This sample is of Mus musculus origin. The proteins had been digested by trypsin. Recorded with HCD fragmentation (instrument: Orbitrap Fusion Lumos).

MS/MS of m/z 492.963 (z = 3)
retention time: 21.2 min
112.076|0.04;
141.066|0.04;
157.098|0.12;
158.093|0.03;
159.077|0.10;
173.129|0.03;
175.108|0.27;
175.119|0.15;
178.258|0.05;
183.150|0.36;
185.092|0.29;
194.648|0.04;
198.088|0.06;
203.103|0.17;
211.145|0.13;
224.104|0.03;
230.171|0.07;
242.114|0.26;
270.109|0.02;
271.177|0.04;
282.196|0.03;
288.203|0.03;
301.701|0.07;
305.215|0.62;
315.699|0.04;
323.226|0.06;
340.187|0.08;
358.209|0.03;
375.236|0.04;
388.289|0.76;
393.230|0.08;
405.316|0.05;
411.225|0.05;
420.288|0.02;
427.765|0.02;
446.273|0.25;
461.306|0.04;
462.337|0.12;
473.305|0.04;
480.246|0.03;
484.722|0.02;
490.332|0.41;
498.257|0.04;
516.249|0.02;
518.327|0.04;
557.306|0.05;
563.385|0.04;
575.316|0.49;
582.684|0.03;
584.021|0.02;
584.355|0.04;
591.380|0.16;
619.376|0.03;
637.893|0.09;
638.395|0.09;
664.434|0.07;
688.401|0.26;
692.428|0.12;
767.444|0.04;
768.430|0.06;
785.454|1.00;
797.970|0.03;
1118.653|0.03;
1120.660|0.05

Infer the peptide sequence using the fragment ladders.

Precursor at m/z 492.963 and 3+, hence neutral mass 1475.867 Da.

The y series goes from the C-terminus, and its starting value is water plus a proton (19.018):
y1 175.119: +156.101 = R
y2 288.203: +113.084 = L/I
y3 375.236: +87.033 = S
y4 446.273: +71.037 = A
y5 575.316: +129.043 = E
y6 688.401: +113.085 = L/I
y7 785.454: +97.053 = P
Going from the last y ion to the whole peptide (MH+): 691.42 = an unassigned stretch

b series | from N-terminus | start H+ (1.007):
b2 203.103: +202.096 = a gap (could be A + M, or T + T, in either order)
b4 692.428: +489.325 = a gap (could be G + K(+304.21), in either order)

Putting the steps together: (202.096 Da)(489.325 Da)PLEASLR. This is not a full sequence. I and L are not distinguished.

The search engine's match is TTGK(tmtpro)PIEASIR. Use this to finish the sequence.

Gap 202.096 -> TT (202.095)
Gap 489.325 -> GK(tmtpro) (489.324)
Peptide mass: 1475.863 Da (calculated).

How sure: 99%
Ions assigned:
internal TG-H2O	141.07
y1-NH3	158.09
internal TG	159.08
a2	175.11
y1	175.12
internal PI-CO	183.15
b2-H2O	185.09
b2	203.10
internal PI	211.15
b3-H2O	242.11
y2-NH3	271.18
y2	288.20
intact tag	305.22
internal PIE	340.19
y3-NH3	358.21
y3	375.24
y7²⁺	393.23
internal PIEA	411.23
y4	446.27
internal GK(tmtpro)-CO	462.34
internal GK(tmtpro)	490.33
internal PIEAS	498.26
y5-H2O	557.31
y5	575.32
internal TGK(tmtpro)	591.38
y9²⁺	637.89
y9²⁺ 13C	638.40
a4	664.43
y6	688.40
b4	692.43
y7-H2O	767.44
y7-NH3	768.43
y7	785.45